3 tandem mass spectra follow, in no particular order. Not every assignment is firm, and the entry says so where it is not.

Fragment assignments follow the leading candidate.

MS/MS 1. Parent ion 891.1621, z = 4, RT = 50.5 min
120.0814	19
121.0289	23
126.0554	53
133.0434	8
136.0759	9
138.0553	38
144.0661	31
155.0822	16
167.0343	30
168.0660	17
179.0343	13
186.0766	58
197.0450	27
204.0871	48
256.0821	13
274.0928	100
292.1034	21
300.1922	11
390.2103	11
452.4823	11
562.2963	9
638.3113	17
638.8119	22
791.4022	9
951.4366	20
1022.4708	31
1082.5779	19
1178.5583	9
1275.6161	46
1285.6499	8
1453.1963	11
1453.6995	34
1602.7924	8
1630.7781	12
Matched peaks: nothing assigned
Best candidate: no reliable match

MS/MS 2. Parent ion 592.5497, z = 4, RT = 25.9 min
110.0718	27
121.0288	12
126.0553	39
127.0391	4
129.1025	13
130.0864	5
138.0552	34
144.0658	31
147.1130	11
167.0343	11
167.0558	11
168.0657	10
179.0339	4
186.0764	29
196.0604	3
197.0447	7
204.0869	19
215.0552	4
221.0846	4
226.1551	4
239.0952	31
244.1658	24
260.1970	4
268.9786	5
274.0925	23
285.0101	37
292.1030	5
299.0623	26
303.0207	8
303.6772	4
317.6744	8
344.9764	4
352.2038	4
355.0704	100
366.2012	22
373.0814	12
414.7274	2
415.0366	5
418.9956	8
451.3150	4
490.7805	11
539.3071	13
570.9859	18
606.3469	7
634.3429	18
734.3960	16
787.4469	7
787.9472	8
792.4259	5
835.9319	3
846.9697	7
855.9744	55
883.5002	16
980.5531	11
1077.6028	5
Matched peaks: y1 at 147.1130, y2 at 244.1658, y8 at 883.5002, y9 at 980.5531, y9^2 at 490.7805, y10 at 1077.6028, y10^2 at 539.3071, y15^2 at 787.4469, b6 at 634.3429, b6^2 at 317.6744, b7^2 at 366.2012, b8^2 at 414.7274, b14^2 at 734.3960, y1-18 at 129.1025, y1-17 at 130.0864, y2-18 at 226.1551, a6 at 606.3469, ox HexNAc fragment at 138.0552, ox HexNAc fragment at 144.0658, ox HexNAc-2H2O at 168.0657, ox HexNAc-H2O at 186.0764, ox HexNAc at 204.0869, ox NeuAc-H2O at 274.0925, ox NeuAc at 292.1030, Y0^3 at 570.9859, Y0^2 at 855.9744, H immonium at 110.0718, y15^2 M+1 at 787.9472
Best candidate: HPRGSVPPPSARVEPK with O-linked sugar of composition HexNAc1Hex1NeuAc1 (+656.228 Da) (unlocalised)
Posterior probability: 0.90

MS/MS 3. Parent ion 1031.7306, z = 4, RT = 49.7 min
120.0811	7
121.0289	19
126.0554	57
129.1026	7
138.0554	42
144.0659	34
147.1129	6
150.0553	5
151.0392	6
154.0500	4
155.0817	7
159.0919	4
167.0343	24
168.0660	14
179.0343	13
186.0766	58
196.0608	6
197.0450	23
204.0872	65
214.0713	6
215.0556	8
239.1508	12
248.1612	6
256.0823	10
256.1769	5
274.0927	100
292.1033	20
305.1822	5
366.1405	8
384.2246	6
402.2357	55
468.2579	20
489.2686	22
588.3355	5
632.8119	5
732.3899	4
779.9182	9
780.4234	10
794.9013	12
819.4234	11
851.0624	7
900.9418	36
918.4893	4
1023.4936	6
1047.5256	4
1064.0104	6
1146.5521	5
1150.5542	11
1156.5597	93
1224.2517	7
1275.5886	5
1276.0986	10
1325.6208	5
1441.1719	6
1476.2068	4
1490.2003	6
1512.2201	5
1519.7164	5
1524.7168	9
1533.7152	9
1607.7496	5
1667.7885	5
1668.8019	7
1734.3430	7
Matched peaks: y1 at 147.1129, y2 at 248.1612, y3 at 305.1822, y4 at 402.2357, y5 at 489.2686, y6 at 588.3355, y8 at 732.3899, y9 at 819.4234, y10 at 918.4893, y11 at 1047.5256, y16 at 1667.7885, b2 at 256.1769, b4 at 468.2579, b12^2 at 632.8119, b15^2 at 794.9013, b17^2 at 900.9418, b21^2 at 1146.5521, b23^2 at 1275.5886, b28^2 at 1490.2003, b29^2 at 1533.7152, y1-18 at 129.1026, y4-18 at 384.2246, b2-17 at 239.1508, b2-17^2 at 120.0811, b20-18^2 at 1064.0104, b29-18^2 at 1524.7168, ox HexNAc fragment at 138.0554, ox HexNAc fragment at 144.0659, ox HexNAc-2H2O at 168.0660, ox HexNAc-H2O at 186.0766, ox HexNAc at 204.0872, ox NeuAc-H2O at 274.0927, ox NeuAc at 292.1033, ox HexHexNAc at 366.1405, Y0^3 at 1156.5597, Y1^3 at 1224.2517, Y0^2 at 1734.3430, int. PG at 155.0817, W immonium at 159.0919, b23^2 M+1 at 1276.0986, y16 M+1 at 1668.8019
Best candidate: VRPDSSGHGNTRPINPDWGTFEEVSGSVSPGTK + O-linked sugar of composition HexNAc1Hex1NeuAc1 (+656.228 Da) (site open)
Posterior probability: 0.90

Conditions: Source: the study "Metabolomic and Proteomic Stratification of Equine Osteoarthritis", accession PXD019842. The sample material stems from Equus caballus. Digestion protease: trypsin. Measurements were performed with Q Exactive as the instrument.